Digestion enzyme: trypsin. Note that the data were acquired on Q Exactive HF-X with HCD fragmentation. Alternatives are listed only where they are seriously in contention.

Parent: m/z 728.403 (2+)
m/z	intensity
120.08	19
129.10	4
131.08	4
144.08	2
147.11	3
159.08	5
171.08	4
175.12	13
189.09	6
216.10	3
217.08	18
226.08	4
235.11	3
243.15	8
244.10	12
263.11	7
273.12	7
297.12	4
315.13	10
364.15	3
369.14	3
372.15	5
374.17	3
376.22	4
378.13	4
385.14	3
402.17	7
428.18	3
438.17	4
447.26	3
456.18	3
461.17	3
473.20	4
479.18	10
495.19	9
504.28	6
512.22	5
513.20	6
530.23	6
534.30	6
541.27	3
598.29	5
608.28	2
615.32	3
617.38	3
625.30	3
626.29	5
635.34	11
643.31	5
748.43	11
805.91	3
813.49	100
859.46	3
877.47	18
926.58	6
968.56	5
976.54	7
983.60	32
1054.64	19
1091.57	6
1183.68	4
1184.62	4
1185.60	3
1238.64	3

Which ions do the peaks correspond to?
[(175.12, "y1"), (504.28, "y4"), (813.49, "y7"), (926.58, "y8"), (983.60, "y9"), (1054.64, "y10"), (1183.68, "y11"), (159.08, "b2"), (273.12, "b3"), (402.17, "b4"), (473.20, "b5"), (530.23, "b6"), (643.31, "b7"), (385.14, "b4-NH3"), (456.18, "b5-NH3"), (512.22, "b6-H2O"), (513.20, "b6-NH3"), (625.30, "b7-H2O"), (626.29, "b7-NH3"), (131.08, "a2"), (374.17, "a4"), (615.32, "a7"), (216.10, "int NE-CO"), (226.08, "int NE-H2O"), (244.10, "int NE"), (297.12, "int ANE-H2O"), (315.13, "int ANE"), (372.15, "int NEAG")]

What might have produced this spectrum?
SANEAGIPVITIDR (secure, 99%)
Likely also present: TDFDVELTSAGTAK (2+), giving y1 147.11, b2 217.08, b3 364.15, y4 376.22, y5 447.26, b4 479.18, y6 534.30, y7 635.34, y8 748.43, y9 877.47, y10 976.54, y11 1091.57, y12 1238.64